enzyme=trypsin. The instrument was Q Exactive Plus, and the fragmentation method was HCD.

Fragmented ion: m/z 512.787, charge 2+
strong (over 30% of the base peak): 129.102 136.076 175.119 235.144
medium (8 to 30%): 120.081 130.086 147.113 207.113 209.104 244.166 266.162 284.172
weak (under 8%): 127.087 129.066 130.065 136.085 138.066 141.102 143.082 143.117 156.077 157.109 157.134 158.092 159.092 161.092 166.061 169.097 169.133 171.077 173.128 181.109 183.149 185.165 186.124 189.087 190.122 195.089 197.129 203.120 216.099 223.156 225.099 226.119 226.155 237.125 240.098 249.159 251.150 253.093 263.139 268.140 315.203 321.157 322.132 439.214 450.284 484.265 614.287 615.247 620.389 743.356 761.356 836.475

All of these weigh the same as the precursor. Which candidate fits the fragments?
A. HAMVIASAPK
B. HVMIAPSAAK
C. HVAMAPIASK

(A)
The b and y ion matches total 5 for A, 1 for B and 2 for C.

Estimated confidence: 0.90
Peak annotations:
147.113 → y1+
244.166 → y2+
315.203 → y3+
209.104 → b2+
439.214 → b4+
129.102 → y1-H2O+
130.086 → y1-NH3+
226.155 → y2-H2O+
322.132 → b3-H2O+
181.109 → a2+